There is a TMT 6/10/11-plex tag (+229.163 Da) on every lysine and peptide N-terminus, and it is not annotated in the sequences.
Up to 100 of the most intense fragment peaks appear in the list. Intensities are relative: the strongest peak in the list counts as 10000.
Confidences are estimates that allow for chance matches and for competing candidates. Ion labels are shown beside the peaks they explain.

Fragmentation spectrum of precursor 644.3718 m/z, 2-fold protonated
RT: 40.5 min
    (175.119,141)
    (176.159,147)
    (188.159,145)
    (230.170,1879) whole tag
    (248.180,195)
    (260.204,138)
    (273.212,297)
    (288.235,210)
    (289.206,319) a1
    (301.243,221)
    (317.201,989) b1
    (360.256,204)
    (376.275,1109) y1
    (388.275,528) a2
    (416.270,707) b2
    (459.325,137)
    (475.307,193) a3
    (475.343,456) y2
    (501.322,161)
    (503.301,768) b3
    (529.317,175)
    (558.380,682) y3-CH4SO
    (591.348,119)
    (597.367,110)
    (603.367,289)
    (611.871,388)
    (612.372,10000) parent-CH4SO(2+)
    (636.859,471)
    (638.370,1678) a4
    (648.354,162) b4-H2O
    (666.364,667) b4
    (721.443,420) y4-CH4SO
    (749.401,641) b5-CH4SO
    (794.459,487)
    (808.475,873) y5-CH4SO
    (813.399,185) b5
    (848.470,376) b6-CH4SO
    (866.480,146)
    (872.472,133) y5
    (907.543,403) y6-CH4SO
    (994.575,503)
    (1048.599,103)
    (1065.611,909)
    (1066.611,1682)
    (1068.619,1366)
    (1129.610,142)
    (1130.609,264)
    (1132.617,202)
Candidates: {"SVSYM[Oxidation]VK": "99%"}
PTMs: oxidation on M5 | Formula: C52[13C]8H100N10[15N]2O16S | Calculated mass: 1286.7310 Da | Cleavages seen: 6 of 6 | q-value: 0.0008 | Protein: GH10454p (Dmel\CG10562, Q961Q8) | Position in protein: 64-70 | Stretches of unproven order: none

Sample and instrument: Sample: Drosophila melanogaster. The sample: run type: fraction series; strain: w1118; material: thorax (skeletal muscle), male; mixed conditions: age 1 week and 8 weeks; fraction: 3. The protease here was trypsin. MS instrument: Orbitrap Fusion | fragmentation: HCD.